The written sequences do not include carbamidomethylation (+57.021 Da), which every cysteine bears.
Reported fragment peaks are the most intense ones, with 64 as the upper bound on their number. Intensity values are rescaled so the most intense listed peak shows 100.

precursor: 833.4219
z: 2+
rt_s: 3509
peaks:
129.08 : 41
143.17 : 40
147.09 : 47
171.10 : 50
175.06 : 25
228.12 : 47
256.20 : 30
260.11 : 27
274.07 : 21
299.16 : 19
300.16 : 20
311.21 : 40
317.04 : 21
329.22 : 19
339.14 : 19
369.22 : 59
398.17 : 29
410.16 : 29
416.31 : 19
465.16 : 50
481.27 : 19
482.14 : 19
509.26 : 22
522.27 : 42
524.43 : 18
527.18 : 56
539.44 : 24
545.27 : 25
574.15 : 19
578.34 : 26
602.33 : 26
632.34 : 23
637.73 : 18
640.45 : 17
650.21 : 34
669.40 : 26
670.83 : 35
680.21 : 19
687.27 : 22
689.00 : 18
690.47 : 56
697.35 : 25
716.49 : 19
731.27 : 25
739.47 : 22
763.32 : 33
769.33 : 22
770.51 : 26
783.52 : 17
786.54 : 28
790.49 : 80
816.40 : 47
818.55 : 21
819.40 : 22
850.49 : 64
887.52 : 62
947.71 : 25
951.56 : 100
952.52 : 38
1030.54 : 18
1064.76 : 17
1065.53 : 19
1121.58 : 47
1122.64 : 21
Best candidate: VAGTSEGITSLQM[+15.9949]DIK
Confidence: 99%
Other possibilities: none
Precursor error: +0.1 ppm
Protein: Polyribonucleotide nucleotidyltransferase (pnp, A0A147J6L8)
Peak assignments:
mz,ion
147.09,y1
260.11,y2
522.27,y4
650.21,y5
763.32,y6
850.49,y7
951.56,y8
1121.58,y10
669.40,y12 2+
171.10,b2
228.12,b3
329.22,b4
416.31,b5
545.27,b6
602.33,b7
816.40,b9
129.08,y1-H2O
632.34,y5-H2O
311.21,b4-H2O
398.17,b5-H2O
527.18,b6-H2O
697.35,b8-H2O
143.17,a2
952.52,y8 isotope
1122.64,y10 isotope

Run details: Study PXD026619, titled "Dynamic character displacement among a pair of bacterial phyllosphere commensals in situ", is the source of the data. The study covers Rhizobium sp. Leaf68 and Sphingomonas sp. Leaf257. enzyme=trypsin. The measurements used Orbitrap Fusion as the mass spectrometer and HCD for fragmentation. Fragment tolerance: 0.5 m/z.